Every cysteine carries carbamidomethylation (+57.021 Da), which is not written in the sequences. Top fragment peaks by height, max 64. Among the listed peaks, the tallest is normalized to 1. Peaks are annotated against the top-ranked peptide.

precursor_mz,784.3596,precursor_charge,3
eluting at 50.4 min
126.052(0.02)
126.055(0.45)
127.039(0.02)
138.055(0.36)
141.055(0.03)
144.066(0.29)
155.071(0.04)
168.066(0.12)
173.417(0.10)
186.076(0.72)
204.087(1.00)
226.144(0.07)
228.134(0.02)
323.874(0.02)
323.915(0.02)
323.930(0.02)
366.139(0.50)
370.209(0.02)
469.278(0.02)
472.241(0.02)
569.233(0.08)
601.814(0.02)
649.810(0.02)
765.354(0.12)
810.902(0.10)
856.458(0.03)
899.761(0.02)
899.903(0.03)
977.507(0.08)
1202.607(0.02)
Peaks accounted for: no assignments
Candidates, best first: unidentified
Precursor neutral mass: 2350.057 Da

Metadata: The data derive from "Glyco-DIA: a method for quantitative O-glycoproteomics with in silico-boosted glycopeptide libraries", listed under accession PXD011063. The sample material stems from Homo sapiens. Proteins were proteolysed with trypsin. Spectra were recorded on Orbitrap Fusion using HCD fragmentation.